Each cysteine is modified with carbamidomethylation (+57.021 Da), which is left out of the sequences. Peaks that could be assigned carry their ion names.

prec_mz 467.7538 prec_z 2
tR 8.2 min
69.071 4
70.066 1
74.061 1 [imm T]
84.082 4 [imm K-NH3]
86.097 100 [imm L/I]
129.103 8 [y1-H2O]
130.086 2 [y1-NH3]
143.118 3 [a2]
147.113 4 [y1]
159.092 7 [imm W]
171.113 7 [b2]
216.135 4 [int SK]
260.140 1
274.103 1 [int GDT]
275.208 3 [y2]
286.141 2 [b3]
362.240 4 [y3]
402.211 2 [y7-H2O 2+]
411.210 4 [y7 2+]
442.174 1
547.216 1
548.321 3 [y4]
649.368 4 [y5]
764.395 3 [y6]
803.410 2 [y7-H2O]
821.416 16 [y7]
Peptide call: IGDTWSKK
Confidence: 99%
Also possible: nothing close
Chemical formula: C42H67N11O13
Calculated monoisotopic mass: 933.4920 Da
Intensity explained: 95%
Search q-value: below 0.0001
Organism: Mus musculus
Measured neutral mass: 933.493 Da
Residues the ladder does not order: none

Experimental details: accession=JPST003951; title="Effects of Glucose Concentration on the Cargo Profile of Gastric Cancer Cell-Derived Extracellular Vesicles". Origin (species): Mus musculus. Protease: trypsin. For these measurements the instrument was Q Exactive.